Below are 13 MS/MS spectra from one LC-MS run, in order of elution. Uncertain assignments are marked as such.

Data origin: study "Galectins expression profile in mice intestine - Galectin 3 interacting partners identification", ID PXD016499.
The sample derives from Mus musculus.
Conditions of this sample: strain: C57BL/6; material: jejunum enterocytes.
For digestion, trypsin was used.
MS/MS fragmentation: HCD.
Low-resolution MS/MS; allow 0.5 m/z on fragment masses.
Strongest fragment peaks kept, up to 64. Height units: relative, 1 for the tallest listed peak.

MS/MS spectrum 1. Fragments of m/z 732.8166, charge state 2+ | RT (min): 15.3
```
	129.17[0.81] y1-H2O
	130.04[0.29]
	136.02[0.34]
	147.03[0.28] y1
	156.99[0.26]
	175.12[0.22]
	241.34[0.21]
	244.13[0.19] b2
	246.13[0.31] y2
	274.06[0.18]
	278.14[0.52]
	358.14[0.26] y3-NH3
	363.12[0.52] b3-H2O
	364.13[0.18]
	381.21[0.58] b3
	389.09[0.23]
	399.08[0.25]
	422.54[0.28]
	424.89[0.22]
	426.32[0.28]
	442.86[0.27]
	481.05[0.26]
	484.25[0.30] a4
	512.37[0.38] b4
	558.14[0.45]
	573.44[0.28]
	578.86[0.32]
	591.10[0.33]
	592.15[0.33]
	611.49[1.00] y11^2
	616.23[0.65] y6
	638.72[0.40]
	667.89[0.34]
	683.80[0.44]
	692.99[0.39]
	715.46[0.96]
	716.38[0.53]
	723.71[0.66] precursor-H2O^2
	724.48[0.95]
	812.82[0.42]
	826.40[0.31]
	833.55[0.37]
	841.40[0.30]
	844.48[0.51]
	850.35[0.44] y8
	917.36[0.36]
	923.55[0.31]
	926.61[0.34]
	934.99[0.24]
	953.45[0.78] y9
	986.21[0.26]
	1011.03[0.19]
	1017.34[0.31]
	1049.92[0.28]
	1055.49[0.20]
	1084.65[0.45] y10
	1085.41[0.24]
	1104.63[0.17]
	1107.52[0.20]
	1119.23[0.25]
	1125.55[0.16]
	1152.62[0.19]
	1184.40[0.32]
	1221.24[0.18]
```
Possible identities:
1. ENHMCFSPGSEVK - 0.90
Species: Mus musculus
Observed mass: 1463.619 Da

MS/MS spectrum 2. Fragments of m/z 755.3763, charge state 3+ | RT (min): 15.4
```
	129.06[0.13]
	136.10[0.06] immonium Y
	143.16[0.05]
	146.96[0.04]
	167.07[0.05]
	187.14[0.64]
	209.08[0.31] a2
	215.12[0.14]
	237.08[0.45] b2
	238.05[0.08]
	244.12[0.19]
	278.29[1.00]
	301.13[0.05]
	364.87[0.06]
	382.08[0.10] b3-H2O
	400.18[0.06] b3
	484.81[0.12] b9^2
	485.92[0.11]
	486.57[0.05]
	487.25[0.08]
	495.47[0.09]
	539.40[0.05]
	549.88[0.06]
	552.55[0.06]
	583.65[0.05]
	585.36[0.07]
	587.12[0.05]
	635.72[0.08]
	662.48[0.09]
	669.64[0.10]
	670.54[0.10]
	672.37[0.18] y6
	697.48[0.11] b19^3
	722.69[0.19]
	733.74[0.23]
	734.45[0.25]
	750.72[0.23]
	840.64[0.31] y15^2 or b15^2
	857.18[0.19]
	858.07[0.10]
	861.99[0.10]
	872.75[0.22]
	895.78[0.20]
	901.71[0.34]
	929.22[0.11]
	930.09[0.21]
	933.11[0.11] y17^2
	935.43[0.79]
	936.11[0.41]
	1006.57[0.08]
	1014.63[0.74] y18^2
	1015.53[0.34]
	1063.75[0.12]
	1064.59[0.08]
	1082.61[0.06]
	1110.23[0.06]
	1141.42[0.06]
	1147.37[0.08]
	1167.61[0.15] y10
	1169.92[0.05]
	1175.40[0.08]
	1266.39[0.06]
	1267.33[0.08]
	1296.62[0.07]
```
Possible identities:
1. HVYGKPASKENCYDSVPITR - 0.90
Species: Mus musculus
Observed mass: 2263.107 Da

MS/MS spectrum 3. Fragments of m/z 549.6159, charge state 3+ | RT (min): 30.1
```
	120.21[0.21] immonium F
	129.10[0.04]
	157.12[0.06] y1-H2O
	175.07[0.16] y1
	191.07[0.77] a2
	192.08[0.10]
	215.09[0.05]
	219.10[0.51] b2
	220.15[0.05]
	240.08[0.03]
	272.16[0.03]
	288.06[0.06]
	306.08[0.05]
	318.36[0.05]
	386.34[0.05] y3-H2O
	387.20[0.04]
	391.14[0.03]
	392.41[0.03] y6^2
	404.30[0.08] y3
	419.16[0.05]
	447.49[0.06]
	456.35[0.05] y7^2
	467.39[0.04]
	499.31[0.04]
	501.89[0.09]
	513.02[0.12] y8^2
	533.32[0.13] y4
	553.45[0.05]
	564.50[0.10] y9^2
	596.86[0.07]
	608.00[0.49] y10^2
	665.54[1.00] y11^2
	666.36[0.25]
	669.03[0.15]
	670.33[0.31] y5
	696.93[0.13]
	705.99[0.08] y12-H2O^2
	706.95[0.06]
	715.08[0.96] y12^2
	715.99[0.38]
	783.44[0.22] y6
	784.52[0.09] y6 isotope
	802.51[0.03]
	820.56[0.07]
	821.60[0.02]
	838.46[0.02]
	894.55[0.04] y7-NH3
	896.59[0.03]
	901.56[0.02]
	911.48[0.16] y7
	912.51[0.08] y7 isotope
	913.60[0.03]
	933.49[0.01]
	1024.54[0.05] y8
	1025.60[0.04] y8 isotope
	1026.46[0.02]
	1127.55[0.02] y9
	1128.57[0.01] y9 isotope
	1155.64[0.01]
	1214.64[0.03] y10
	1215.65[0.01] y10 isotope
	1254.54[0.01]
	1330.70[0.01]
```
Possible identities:
1. AFVDSCLQLHETKR - 0.90
Species: Mus musculus
Observed mass: 1645.826 Da

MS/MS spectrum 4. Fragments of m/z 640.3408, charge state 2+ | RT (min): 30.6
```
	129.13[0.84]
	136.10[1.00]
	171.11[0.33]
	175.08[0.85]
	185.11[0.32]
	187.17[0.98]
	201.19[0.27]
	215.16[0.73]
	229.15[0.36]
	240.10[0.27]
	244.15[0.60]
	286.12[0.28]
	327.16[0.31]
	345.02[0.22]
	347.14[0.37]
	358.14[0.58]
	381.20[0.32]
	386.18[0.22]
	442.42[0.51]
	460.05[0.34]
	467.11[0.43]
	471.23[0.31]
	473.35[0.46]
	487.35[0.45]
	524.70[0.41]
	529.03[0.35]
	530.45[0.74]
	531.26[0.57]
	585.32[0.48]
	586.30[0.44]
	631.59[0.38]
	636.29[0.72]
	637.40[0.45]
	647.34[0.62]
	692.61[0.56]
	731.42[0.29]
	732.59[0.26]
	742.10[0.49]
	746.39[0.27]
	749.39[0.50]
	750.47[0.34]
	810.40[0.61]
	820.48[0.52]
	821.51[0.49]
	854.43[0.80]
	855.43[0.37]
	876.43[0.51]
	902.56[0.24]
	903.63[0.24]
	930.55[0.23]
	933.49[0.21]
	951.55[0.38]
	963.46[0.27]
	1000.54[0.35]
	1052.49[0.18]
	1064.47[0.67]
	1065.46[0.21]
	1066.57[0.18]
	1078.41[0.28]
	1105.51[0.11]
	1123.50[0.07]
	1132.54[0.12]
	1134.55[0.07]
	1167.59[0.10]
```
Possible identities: unidentified
Observed mass: 1278.667 Da

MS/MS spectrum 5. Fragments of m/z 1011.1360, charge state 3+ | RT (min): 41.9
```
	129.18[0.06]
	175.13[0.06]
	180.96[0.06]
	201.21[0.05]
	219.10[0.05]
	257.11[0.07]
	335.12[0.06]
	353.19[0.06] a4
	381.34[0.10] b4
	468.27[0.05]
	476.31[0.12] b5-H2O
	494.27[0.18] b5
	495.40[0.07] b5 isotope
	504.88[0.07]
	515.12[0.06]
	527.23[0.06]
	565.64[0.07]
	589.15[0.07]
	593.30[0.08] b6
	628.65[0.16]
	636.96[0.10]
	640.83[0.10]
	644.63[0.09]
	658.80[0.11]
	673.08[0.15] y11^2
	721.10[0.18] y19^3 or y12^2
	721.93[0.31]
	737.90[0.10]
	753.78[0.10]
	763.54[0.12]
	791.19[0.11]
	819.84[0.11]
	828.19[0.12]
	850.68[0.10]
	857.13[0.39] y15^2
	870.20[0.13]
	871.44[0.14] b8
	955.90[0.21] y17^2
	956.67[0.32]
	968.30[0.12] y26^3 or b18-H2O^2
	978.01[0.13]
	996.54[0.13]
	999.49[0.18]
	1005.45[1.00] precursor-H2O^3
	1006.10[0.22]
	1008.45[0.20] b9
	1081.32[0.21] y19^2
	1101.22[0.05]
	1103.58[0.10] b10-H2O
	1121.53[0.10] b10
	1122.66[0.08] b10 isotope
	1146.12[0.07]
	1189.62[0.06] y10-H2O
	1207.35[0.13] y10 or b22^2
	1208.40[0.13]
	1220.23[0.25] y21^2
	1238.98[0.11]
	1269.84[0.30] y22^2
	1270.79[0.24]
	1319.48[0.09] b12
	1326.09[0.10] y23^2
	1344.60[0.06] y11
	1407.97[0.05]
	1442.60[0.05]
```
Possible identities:
1. EGGHIVYDHLPTPSSPHESENEECVRI - 0.90
Species: Mus musculus
Observed mass: 3030.386 Da

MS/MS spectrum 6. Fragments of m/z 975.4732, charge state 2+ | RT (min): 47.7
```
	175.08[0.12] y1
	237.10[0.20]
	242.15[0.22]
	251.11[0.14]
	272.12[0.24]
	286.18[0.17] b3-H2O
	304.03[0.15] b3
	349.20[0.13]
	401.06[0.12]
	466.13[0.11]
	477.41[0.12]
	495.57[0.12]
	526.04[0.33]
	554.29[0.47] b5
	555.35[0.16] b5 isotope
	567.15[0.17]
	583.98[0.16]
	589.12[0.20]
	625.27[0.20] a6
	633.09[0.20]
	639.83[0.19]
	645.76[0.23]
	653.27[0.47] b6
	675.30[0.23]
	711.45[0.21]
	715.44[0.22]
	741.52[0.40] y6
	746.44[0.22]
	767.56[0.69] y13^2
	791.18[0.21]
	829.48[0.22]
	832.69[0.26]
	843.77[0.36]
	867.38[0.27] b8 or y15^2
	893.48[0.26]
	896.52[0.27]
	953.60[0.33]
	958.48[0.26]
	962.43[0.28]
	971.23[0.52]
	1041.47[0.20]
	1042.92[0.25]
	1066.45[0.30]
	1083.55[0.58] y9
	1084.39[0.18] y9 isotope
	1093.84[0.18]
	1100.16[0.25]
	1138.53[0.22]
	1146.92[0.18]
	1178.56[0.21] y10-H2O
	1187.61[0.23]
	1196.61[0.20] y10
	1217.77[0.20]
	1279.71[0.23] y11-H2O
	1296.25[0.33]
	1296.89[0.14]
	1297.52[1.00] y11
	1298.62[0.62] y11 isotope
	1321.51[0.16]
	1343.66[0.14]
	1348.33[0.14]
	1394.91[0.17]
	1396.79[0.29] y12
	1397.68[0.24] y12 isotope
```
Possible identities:
1. SESIHVTLNVEQACYTR - 0.90
Species: Mus musculus
Observed mass: 1948.932 Da

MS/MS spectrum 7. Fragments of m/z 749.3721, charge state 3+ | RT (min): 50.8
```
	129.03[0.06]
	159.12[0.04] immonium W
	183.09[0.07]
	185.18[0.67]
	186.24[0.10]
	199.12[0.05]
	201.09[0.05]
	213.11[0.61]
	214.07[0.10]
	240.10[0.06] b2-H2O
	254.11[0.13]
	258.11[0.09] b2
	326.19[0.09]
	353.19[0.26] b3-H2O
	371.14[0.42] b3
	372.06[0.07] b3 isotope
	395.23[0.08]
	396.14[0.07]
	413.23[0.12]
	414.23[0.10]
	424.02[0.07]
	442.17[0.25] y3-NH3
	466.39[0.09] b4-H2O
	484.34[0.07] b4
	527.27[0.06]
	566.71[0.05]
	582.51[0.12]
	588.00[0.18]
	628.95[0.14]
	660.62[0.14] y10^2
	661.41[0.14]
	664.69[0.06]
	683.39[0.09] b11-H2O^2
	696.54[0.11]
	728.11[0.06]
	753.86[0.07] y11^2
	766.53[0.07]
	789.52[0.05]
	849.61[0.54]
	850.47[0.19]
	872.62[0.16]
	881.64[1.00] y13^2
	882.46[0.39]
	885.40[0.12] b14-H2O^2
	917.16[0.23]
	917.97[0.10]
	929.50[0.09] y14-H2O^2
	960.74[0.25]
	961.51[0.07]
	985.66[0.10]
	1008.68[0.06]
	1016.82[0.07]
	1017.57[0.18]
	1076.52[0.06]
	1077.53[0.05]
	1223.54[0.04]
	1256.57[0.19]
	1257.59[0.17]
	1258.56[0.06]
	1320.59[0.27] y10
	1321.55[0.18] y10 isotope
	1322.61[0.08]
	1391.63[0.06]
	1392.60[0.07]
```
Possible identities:
1. QELIQQWENTIEQM(+15.99)QRR - 0.85
2. other - 0.15
Theoretical neutral mass: 2245.0910 Da
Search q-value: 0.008
Species: Mus musculus
Observed mass: 2245.094 Da

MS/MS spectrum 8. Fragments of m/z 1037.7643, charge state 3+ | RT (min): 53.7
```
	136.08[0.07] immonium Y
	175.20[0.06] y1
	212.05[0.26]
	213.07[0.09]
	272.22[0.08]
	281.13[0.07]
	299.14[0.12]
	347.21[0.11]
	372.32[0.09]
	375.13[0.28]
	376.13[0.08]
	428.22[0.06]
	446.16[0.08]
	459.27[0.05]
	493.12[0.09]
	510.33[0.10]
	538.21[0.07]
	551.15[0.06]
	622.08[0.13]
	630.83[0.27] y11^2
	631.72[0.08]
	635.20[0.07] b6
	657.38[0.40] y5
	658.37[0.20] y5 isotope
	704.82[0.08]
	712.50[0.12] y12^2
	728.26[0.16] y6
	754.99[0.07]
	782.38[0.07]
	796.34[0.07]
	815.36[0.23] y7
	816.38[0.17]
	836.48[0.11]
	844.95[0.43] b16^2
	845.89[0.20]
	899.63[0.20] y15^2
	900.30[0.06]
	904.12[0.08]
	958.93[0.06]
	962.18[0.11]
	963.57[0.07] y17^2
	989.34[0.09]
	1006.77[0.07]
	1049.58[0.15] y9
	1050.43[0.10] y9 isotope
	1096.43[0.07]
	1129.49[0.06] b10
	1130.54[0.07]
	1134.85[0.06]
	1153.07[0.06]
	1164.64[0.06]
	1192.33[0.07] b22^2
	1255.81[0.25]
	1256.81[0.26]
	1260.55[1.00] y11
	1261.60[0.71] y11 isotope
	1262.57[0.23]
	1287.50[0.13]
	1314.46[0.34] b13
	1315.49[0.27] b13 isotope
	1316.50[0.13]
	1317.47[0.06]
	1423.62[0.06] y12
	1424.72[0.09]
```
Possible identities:
1. DGPMCMHDNQGGAPNYYPNSFSAPEQQR - 0.90
Species: Mus musculus
Observed mass: 3110.271 Da

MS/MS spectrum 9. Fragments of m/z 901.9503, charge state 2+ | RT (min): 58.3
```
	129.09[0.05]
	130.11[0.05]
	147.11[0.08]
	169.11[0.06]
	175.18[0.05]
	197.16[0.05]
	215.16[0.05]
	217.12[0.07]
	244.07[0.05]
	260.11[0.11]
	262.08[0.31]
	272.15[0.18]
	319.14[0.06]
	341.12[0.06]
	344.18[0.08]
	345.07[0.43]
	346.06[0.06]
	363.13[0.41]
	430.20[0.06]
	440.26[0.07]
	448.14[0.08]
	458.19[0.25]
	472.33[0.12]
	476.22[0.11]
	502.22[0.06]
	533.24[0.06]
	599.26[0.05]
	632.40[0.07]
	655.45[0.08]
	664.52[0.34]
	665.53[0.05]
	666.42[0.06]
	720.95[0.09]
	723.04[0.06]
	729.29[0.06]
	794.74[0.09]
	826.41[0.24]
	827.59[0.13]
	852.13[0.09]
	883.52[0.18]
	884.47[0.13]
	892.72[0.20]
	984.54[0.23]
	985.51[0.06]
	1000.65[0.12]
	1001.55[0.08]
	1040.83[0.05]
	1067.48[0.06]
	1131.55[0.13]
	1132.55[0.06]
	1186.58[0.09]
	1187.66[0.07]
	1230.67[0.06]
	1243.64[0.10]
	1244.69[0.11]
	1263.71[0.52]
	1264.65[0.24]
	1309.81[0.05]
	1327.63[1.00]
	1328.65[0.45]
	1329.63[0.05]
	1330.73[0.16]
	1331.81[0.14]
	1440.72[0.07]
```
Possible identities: no confident match
Observed mass: 1801.886 Da

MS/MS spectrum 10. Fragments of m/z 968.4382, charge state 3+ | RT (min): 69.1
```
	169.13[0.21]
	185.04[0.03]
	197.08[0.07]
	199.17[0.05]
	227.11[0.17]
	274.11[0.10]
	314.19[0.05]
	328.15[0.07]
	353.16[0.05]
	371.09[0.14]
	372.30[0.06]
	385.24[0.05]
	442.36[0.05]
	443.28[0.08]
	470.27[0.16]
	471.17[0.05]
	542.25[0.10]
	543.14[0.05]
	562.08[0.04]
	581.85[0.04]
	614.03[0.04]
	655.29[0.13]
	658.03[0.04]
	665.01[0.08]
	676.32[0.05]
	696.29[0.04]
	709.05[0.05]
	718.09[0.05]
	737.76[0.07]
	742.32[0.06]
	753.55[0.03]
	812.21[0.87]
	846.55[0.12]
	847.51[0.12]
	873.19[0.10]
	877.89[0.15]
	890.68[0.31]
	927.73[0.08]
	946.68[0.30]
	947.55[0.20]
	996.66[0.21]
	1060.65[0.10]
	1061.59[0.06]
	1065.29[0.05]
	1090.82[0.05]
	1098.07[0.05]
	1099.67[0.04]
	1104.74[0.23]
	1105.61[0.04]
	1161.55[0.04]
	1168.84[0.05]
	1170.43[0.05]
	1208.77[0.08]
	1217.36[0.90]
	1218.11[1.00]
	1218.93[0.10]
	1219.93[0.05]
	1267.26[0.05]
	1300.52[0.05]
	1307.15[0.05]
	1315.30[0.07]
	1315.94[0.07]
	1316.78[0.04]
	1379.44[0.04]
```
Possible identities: not identified
Observed mass: 2902.293 Da

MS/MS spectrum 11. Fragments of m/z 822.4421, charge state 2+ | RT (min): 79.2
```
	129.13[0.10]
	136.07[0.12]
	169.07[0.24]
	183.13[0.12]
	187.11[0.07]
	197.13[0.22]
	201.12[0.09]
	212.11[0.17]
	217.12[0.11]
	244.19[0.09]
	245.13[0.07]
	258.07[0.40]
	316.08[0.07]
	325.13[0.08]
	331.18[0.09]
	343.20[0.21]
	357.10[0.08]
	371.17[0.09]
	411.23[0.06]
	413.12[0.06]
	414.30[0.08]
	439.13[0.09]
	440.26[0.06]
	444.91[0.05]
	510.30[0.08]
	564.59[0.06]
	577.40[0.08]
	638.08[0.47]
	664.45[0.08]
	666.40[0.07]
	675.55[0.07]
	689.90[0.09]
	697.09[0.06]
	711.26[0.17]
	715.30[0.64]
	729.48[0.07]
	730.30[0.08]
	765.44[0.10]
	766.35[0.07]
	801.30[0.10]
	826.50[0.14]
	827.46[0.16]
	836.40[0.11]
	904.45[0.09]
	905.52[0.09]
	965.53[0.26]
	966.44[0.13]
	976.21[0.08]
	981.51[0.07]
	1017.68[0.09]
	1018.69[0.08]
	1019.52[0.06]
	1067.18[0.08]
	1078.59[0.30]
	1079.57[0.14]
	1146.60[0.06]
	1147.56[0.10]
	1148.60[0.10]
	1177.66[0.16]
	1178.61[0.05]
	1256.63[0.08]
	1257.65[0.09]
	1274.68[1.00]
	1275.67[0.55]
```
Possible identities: unidentified
Observed mass: 1642.870 Da

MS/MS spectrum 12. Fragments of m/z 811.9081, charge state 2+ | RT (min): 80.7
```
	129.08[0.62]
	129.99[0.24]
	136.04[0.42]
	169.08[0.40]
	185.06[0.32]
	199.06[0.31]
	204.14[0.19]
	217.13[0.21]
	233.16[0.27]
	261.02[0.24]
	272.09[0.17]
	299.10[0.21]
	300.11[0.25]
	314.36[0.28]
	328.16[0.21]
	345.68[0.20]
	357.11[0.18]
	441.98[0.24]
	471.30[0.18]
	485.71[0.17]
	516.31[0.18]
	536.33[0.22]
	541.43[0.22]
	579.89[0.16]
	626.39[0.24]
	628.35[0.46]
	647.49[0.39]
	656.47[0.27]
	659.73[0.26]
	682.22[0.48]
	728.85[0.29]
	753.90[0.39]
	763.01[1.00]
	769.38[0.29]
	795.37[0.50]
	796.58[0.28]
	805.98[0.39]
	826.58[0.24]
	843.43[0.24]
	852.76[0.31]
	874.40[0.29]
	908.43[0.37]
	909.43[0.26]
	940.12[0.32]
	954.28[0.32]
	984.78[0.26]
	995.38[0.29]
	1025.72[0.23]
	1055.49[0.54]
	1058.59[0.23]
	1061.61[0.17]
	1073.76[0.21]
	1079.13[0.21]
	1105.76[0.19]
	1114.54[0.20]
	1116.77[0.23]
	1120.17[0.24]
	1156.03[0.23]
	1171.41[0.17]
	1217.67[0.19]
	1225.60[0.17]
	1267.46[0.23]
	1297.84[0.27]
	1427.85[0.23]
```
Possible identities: no confident match
Observed mass: 1621.802 Da

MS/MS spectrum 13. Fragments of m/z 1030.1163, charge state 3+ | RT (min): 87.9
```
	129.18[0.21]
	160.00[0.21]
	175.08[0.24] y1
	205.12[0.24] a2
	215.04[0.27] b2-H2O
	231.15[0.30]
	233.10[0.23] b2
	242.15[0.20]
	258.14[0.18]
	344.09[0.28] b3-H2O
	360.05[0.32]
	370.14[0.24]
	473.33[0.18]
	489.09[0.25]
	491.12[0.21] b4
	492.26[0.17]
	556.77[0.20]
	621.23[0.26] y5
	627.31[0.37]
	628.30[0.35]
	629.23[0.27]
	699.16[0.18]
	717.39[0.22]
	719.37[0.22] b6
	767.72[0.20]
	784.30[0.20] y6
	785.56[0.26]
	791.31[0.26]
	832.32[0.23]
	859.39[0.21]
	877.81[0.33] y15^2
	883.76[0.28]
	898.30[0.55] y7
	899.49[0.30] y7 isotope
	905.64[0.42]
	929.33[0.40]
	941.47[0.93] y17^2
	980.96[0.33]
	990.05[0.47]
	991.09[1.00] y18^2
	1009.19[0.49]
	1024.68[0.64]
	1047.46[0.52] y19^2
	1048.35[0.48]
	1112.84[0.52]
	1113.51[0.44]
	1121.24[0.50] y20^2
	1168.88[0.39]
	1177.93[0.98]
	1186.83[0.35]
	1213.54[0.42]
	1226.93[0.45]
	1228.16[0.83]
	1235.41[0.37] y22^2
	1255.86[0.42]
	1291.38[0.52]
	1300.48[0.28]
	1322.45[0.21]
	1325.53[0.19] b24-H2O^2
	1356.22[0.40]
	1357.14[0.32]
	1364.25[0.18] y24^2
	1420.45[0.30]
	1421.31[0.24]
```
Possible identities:
1. MTEEEVEM[+15.9949]LVAGHEDSNGCINYEAFVR - 0.90
Species: Mus musculus
Observed mass: 3087.327 Da